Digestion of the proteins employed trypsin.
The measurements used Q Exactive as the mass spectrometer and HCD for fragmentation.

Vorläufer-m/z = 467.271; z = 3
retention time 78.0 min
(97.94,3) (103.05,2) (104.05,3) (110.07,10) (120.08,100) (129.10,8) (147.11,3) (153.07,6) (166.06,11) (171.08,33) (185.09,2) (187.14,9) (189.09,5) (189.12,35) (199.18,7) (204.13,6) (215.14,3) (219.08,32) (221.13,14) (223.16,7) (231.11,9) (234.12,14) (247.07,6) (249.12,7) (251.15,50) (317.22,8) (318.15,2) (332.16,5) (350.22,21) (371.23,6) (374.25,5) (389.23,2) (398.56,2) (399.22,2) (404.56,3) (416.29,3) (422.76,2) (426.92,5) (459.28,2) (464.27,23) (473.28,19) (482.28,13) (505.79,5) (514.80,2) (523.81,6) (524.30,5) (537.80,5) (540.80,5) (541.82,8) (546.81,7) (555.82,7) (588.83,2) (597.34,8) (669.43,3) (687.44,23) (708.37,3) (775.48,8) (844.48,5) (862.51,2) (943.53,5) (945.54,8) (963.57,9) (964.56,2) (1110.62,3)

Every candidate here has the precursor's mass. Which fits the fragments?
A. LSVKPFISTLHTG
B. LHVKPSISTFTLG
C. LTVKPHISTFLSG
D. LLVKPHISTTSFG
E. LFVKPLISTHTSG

Option: B; peptide: LHVKPSISTFTLG. Compare the matched b and y ions: 0 for A, 8 for B, 1 for C, 0 for D and 0 for E.

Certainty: 0.99
Assignments:
* 110.07 = H immonium
* 120.08 = F immonium
* 171.08 = internal ST-H2O
* 185.09 = internal PS
* 187.14 = internal TL-CO
* 189.09 = internal ST
* 189.12 = y2
* 215.14 = internal TL
* 221.13 = internal TF-CO
* 223.16 = a2
* 231.11 = internal TF-H2O
* 249.12 = internal TF
* 251.15 = b2
* 350.22 = b3
* 422.76 = b8-H2O++
* 473.28 = b9-H2O++
* 482.28 = b9++
* 546.81 = b10-H2O++
* 555.82 = b10++
* 597.34 = b11-H2O++
* 775.48 = b7
* 862.51 = b8
* 1110.62 = b10